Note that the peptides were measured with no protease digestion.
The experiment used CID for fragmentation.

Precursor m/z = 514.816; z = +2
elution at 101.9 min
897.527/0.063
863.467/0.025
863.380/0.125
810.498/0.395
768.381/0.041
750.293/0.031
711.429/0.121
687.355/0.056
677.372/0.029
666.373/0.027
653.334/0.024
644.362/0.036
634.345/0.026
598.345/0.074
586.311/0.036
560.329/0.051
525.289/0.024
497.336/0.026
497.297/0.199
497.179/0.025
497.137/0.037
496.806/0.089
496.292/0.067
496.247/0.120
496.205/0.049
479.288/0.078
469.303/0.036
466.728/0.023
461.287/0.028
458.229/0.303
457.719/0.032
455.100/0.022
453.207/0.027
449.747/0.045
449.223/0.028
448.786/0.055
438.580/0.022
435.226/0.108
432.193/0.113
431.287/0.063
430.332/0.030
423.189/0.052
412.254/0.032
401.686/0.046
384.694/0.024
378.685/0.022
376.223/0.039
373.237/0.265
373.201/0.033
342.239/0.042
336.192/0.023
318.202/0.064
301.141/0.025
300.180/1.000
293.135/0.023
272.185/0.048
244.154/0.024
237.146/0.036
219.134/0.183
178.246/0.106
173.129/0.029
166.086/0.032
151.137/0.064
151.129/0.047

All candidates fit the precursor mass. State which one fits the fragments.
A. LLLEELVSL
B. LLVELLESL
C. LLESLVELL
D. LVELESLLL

A: LLLEELVSL.

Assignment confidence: 98%
Ions assigned:
- b7, 810.498
- y2, 219.134
- b6, 711.429
- b5, 598.345
- y3, 318.202
- b8, 897.527
- y4, 431.287
- y5, 560.329
- b4, 469.303